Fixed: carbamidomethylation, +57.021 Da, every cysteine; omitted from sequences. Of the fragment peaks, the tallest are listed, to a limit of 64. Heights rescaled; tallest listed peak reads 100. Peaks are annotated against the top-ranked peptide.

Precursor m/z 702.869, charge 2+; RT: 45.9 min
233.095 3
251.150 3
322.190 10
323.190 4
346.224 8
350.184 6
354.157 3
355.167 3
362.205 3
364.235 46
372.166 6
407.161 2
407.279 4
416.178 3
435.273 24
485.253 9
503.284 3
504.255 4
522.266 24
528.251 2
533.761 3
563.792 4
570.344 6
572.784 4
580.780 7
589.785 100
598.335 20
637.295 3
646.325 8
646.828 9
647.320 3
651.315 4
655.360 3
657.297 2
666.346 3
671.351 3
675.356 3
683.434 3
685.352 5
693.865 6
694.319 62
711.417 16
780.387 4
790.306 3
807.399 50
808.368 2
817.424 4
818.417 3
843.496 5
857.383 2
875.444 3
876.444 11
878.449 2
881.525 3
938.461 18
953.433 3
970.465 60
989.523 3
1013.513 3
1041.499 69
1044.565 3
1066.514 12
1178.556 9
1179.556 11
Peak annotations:
251.150,int. LH
322.190,y(2)
346.224,b(3)-18
364.235,b(3)
372.166,int. HAY
407.279,a(4)
435.273,b(4)
485.253,int. LHAY
504.255,y(4)-18
522.266,y(4)
570.344,a(5)
580.780,y(10)-18^2
589.785,y(10)^2
598.335,b(5)
637.295,y(5)
646.325,y(11)^2
646.828,y(11)^2 isotope
693.865,prec-18^2
694.319,y(6)
711.417,b(6)
807.399,y(7)
953.433,y(8)-17
970.465,y(8)
1041.499,y(9)
1178.556,y(10)
1179.556,y(10) isotope
Best match: LLHAYIGDEAFR
Confidence in the match: near certain
Other contenders: -
PTMs: none
Theoretical neutral mass: 1403.7197 Da
Matched intensity: 79%
Order taken from the database: E9-A10, F11-R12

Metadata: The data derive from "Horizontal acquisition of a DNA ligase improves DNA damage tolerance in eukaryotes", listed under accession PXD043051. Sampled organism(s): Adineta vaga. Recorded for this sample: material: whole animal soluble protein extract. Digestion of the proteins employed trypsin. Mass spectrometer used: timsTOF Pro.